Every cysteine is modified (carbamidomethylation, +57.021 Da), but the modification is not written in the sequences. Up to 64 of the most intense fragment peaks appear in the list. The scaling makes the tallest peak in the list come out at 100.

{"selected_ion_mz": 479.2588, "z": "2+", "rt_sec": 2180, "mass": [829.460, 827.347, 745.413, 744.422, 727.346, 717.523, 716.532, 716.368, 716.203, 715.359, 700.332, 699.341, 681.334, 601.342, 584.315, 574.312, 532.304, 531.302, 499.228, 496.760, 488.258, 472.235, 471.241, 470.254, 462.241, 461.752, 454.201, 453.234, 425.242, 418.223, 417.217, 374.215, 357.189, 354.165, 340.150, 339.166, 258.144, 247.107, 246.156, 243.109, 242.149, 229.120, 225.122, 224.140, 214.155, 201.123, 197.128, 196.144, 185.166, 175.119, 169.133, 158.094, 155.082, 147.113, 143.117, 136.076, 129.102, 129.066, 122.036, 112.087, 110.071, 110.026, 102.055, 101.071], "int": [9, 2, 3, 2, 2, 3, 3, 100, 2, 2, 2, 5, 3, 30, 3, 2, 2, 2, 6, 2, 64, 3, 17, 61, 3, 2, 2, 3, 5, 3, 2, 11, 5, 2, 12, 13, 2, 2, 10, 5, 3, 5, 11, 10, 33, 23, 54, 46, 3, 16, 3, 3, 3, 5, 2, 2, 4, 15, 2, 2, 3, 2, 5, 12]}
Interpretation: QIDINQAR
Estimated probability: 0.99
Mods: none
Calculated monoisotopic mass: 956.5039 Da
Precursor error: -0.9 ppm
Intensity explained: 57%
Backbone bonds with an ion: 7 of 7
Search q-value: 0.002
Taxon: Ramazzottius varieornatus
Neutral mass: 956.503 Da
Residues the ladder does not order: none
Explained peaks: 175.119 = y(1) | 246.156 = y(2) | 374.215 = y(3) | 488.258 = y(4) | 601.342 = y(5) | 716.368 = y(6) | 829.460 = y(7) | 242.149 = b(2) | 158.094 = y(1)-NH3 | 357.189 = y(3)-NH3 | 699.341 = y(6)-NH3 | 224.140 = b(2)-H2O | 225.122 = b(2)-NH3 | 339.166 = b(3)-H2O | 340.150 = b(3)-NH3 | 453.234 = b(4)-NH3 | 101.071 = a(1) | 214.155 = a(2) | 201.123 = internal ID-CO | 229.120 = internal ID | 243.109 = internal NQ | 112.087 = immonium R-NH3

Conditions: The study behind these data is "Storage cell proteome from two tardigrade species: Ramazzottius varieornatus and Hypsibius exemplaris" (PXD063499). The study's record names Ramazzottius varieornatus and Hypsibius exemplaris. Storage cells from 100 starved adults per replicate isolated in HBSS, filtered (35 µm), processed with iST kit (lysis, trypsin digestion); nanoLC C18 120 min gradient, Orbitrap Exploris 480 with FAIMS (CV -45/-60), DDA HCD. Conditions of this sample: material: storage cells; treatment: starved 48 h. Proteins were digested with trypsin. Measured on Orbitrap Exploris 480 (HCD).